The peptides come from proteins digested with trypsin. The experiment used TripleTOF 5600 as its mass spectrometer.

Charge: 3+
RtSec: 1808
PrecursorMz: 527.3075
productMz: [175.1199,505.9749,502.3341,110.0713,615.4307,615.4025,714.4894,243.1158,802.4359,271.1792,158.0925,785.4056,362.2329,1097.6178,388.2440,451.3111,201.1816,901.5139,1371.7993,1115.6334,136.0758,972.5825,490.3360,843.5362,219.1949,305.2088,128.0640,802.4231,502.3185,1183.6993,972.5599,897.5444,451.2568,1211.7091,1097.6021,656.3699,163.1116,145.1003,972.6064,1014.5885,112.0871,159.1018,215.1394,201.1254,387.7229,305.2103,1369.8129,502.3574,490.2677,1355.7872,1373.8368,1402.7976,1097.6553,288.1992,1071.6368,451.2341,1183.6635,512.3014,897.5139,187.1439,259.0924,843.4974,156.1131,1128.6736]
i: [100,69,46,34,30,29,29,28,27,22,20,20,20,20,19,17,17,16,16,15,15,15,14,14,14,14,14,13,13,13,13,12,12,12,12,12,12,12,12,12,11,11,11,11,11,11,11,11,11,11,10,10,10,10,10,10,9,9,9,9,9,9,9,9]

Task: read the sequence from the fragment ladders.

Precursor m/z = 527.3075, charge = 3+, neutral mass = 1578.901 Da.

From a start of water plus a proton (19.018), the y ions read from the C-terminal end:
y1 175.1199: +156.1021 = R
y2 288.1992: +113.0793 = L/I
y4 502.3341: +214.1349 = a gap that may be L/I + T (this step gives no order)
y5 615.4307: +113.0966 = L/I
y6 714.4894: +99.0587 = V
y7 843.5362: +129.0468 = E
y8 972.5825: +129.0463 = E
y9 1128.6736: +156.0911 = R
MH+ - last y ion: 451.23 = M(+15.99) with the terminal +304.21

These steps get as far as (itraq8)-M(ox)REEVL[214.1349 Da]LR, leaving the gaps open. Each L may be isoleucine.

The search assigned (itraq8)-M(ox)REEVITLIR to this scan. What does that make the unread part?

214.1349 Da is TL, whose residues add up to 214.132.
Peptide mass: 1578.907 Da (calculated).

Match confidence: near certain, 99%
Marked peaks:
- 112.0871: imm(R-NH3)
- 158.0925: y(1)-NH3
- 175.1199: y(1)
- 271.1792: y(2)-NH3
- 288.1992: y(2)
- 502.3341: y(4)
- 615.4307: y(5)
- 714.4894: y(6)
- 802.4359: b(4)-CH4SO
- 843.5362: y(7)
- 901.5139: b(5)-CH4SO
- 972.5825: y(8)
- 1014.5885: b(6)-CH4SO
- 1115.6334: b(7)-CH4SO
- 1128.6736: y(9)